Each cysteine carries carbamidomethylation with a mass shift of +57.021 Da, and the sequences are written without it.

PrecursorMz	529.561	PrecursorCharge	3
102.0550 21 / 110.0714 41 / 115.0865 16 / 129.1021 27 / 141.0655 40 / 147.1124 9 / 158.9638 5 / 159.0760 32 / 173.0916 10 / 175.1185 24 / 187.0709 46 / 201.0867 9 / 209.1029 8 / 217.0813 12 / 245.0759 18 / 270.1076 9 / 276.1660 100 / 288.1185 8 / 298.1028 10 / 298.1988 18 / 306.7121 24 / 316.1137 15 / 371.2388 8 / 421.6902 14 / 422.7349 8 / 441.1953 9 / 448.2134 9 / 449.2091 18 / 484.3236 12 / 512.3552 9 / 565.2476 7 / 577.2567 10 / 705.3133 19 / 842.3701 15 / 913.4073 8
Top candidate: ADEAASEAHQEGDTR
Assignment confidence: 99%
Modified residues: none; Elemental formula: C61H95N21O29; Calculated mass: 1585.6605 Da; Matched intensity: 67%; Cleavages seen: 10 of 14; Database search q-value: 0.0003; Neutral mass: 1585.661 Da; Termini: one end was not made by the enzyme
Peak assignments: Imm-E = 102.0550; Imm-H = 110.0714; a2 = 159.0760; internal EA-CO = 173.0916; y1 = 175.1185; b2 = 187.0709; internal EA = 201.0867; internal AH = 209.1029; internal SE = 217.0813; internal DE = 245.0759; y2 = 276.1660; a3 = 288.1185; b3-H2O = 298.1028; b3 = 316.1137; y7++ = 421.6902; y4 = 448.2134; y10++ = 565.2476; y5 = 577.2567; y6 = 705.3133; y7 = 842.3701; y8 = 913.4073

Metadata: The sample under study is from Rattus norvegicus. The sample: method: nanoLC-MS/MS, data-dependent acquisition, label-free. The digesting enzyme was trypsin.